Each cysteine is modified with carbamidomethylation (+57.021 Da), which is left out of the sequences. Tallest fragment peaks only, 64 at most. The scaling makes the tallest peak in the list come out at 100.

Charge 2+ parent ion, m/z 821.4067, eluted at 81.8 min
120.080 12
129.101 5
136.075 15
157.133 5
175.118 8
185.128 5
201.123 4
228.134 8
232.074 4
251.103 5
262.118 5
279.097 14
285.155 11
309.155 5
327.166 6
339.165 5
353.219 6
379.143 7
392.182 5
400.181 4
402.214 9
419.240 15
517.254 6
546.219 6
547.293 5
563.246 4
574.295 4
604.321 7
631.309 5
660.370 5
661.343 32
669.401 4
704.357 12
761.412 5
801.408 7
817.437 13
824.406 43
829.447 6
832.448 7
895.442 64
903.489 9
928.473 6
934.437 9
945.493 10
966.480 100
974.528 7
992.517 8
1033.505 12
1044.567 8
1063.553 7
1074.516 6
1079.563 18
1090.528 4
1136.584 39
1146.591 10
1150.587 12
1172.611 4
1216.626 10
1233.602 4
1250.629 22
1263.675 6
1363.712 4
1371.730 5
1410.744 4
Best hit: YDLNGLAAYGGQPFR 99%
Chemical formula: C75H108N20O22 | Precursor error: +2.5 ppm | Bonds covered: 12 of 14 | Source protein: Rhoptry neck protein RON8 (RON8, S8F1T4) | Organism: Toxoplasma gondii
Identified fragments: 120.080 (Imm-F) | 136.075 (Imm-Y) | 157.133 (int. LA-CO) | 175.118 (y1) | 185.128 (int. LA) | 228.134 (int. LN) | 251.103 (a2) | 279.097 (b2) | 285.155 (int. LNG) | 392.182 (b3) | 400.181 (int. DLNG) | 402.214 (y3-NH3) | 419.240 (y3) | 546.219 (b5-NH3) | 547.293 (y4) | 563.246 (b5) | 604.321 (y5) | 661.343 (y6) | 824.406 (y7) | 895.442 (y8) | 966.480 (y9) | 1079.563 (y10) | 1136.584 (y11) | 1233.602 (y12-NH3) | 1250.629 (y12) | 1363.712 (y13)
Another precursor seems to contribute: RGQNTETFVLVGGGAAAATAAETLR/3 at m/z 821.10, with 660.370 (y6) | 761.412 (y7) | 832.448 (y8) | 903.489 (y9) | 934.437 (b8) | 974.528 (y10) | 1033.505 (b9) | 1146.591 (b10) | 1216.626 (y14)

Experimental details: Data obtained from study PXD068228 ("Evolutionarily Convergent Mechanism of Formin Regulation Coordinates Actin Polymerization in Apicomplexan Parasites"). The sample is from Toxoplasma gondii ME49. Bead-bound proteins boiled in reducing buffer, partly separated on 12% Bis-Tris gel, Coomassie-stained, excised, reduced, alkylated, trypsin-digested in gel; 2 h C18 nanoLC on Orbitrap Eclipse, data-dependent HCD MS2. Conditions of this sample: strain: ME49; extract: in-gel tryptic digest. Enzymatic digestion was performed using trypsin. The mass spectrometer used for acquisition was Orbitrap Eclipse.